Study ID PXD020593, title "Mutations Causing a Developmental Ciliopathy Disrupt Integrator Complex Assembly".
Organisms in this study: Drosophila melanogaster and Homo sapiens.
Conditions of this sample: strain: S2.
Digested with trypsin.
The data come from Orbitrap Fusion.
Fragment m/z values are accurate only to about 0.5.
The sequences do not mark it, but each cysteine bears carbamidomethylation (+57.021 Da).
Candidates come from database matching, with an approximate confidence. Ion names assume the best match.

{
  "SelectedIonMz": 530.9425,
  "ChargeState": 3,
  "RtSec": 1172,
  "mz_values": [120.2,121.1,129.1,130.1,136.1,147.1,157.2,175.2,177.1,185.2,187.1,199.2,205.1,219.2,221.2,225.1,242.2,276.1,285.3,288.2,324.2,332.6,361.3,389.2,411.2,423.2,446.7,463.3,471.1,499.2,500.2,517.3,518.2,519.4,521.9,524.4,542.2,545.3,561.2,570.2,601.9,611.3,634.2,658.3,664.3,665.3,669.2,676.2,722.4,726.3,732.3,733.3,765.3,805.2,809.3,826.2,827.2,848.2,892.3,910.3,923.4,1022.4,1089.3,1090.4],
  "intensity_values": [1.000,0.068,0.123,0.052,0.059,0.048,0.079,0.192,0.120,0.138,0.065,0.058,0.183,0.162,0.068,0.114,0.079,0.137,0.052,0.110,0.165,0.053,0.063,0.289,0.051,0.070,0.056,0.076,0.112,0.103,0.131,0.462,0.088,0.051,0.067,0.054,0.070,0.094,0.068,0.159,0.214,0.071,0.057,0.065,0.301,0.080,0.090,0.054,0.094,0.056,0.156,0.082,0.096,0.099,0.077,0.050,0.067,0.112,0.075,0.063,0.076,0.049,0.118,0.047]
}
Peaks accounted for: y1+ +K 147.1 | y4+ +ERE 561.2 | y5+ +D 676.2 | y9++ 545.3 | y10++ +I 601.9 | y13++ +GAI 722.4 | b2+ +FG 205.1 | b4+ +AI 389.2 | y1-H2O+ 129.1 | b2-H2O+ 187.1 | a2+ 177.1 | y2+ or b3+ 276.1 | immonium F 120.2
Proposed peptide: FGAIIGNIEDEREK
Chance of being right: 99%
Alternative assignments: -
Mass error: +0.5 ppm
Intensity explained: 33%
Bonds covered: 7 of 13
Measured neutral mass: 1589.806 Da